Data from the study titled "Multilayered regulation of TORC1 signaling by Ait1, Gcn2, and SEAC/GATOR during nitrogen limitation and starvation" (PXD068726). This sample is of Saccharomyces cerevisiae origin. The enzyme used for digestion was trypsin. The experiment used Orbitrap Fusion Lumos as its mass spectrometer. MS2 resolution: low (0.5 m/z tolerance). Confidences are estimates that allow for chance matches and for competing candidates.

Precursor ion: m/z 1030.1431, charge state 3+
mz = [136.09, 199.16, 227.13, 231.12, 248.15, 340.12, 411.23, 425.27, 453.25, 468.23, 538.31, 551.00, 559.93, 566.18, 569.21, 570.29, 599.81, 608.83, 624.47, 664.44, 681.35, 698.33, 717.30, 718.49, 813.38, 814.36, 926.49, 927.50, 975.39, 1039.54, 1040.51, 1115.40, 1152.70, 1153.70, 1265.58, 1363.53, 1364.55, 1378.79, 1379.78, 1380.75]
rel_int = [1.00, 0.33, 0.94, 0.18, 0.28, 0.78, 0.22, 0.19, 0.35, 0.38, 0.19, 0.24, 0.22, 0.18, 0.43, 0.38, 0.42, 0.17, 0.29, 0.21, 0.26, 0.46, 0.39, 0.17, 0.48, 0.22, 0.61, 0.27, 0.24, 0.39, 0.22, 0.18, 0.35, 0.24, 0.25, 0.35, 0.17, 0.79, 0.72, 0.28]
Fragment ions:
248.15  y2+
411.23  y3+
468.23  y4+
569.21  y5+
698.33  y6+
813.38  y7+
926.49  y8+
1039.54  y9+
1152.70  y10+
1378.79  y12+
453.25  b3+
227.13  b3++
975.39  b7+
1363.53  b11+
231.12  y2-NH3+
681.35  y6-NH3+
717.30  b6-H3PO4+
1115.40  b9-H2O+
608.83  b10-H2O++
1265.58  b11-H3PO4+
425.27  a3+
136.09  imm(Y)
718.49  b6-H3PO4+ iso1
814.36  y7+ iso1
927.50  y8+ iso1
1040.51  y9+ iso1
1153.70  y10+ iso1
1364.55  b11+ iso1
1379.78  y12+ iso1
Interpretation: DRT(ph)NTFC(cam)GTTEYLAPELLLDETGYTK
Estimated confidence: tentative
Runners-up: DRTNT(ph)FC(cam)GTTEYLAPELLLDETGYTK, speculative
Too few site-determining ions to place the modification firmly.
Organism: Saccharomyces cerevisiae